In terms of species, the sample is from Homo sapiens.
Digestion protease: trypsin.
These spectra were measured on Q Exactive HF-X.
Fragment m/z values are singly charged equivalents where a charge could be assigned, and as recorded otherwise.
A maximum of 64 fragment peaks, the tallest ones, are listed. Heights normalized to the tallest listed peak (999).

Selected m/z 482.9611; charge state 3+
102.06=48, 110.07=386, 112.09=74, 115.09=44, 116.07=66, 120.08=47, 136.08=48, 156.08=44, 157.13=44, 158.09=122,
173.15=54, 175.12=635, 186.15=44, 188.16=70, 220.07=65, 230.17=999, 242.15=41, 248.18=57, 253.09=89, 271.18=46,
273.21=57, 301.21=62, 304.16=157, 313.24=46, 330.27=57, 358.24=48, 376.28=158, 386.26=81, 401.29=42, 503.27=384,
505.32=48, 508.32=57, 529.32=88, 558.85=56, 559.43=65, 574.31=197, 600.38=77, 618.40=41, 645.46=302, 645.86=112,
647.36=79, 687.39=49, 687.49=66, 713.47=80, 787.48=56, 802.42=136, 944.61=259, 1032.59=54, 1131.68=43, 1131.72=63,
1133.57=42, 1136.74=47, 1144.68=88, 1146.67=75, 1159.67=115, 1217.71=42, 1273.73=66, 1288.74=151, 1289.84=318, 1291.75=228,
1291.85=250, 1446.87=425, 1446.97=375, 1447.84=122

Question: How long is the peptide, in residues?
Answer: The peptide has 9 residues.

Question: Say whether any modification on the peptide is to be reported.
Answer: Yes, a TMT 6/10/11-plex tag on the N-terminus and a TMT 6/10/11-plex tag on K7.

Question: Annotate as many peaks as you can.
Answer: 175.12 [y1]; 645.46 [y3]; 944.61 [y6]; 1146.67 [y8]; 301.21 [b1]; 503.27 [b3]; 574.31 [b4]; 687.39 [b5]; 802.42 [b6]; 1159.67 [b7]; 158.09 [y1-NH3]; 271.18 [y2-NH3]; 273.21 [a1]; 1131.68 [a7]; 1446.87 [prec]; 112.09 [imm. R-NH3]; 230.17 [intact tag]

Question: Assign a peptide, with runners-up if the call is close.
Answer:
1) [TMT6plex]-ASDALDK[TMT6plex]IR (almost certain)

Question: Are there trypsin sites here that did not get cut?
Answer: The missed-cleavage count is 1, with no cut after K7.